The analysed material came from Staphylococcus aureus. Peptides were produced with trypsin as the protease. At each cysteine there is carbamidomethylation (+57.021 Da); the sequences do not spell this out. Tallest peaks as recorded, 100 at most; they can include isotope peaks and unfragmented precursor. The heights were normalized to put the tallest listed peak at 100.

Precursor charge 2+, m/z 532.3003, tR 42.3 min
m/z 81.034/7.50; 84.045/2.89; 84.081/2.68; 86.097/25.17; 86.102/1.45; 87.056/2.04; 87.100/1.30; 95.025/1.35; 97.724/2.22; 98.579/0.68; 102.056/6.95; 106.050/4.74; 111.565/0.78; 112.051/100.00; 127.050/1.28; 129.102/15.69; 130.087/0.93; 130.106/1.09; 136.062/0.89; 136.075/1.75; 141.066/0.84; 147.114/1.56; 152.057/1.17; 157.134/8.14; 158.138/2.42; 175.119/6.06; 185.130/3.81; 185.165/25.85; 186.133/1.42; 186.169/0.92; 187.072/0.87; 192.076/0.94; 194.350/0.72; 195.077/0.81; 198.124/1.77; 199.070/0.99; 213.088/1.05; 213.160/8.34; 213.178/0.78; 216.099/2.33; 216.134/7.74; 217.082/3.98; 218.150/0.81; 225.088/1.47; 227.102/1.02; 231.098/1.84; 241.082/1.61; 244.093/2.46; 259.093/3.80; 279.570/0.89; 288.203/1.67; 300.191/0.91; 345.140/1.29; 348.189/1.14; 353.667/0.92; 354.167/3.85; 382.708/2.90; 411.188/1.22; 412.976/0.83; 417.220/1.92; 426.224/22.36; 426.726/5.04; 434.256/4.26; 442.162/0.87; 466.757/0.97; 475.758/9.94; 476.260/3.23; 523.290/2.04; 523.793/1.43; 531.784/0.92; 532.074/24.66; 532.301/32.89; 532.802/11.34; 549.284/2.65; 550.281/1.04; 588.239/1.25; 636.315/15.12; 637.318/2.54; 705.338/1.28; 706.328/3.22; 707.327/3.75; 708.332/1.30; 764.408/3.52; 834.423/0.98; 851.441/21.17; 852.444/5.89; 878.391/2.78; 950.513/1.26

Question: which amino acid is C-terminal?
That is arginine (R).

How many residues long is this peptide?
Residue count: 9.

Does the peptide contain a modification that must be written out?
No reportable modification.

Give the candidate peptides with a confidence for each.
#1 LVSKSDMKR 99%

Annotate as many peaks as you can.
84.08 = immonium K-NH3, 86.10 = immonium L/I, 87.10 = immonium L/I M+1, 175.12 = y1, 185.17 = a2, 186.17 = a2 M+1, 198.12 = int(SK-H2O), 213.16 = b2, 216.13 = int(SK), 300.19 = b3, 382.71 = y6(2+), 417.22 = y7-H2O(2+), 426.22 = y7(2+), 426.73 = y7(2+) M+1, 434.26 = y3, 466.76 = y8-H2O(2+), 475.76 = y8(2+), 476.26 = y8(2+) M+1, 523.29 = precursor-H2O(2+), 523.79 = precursor-H2O(2+) M+1, 532.30 = precursor(2+), 532.80 = precursor(2+) M+1, 549.28 = y4, 636.32 = y5, 637.32 = y5 M+1, 764.41 = y6, 834.42 = y7-NH3, 851.44 = y7, 852.44 = y7 M+1, 950.51 = y8

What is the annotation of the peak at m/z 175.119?
Peak m/z 175.119 -> y1: the last residue (R), charge 1+.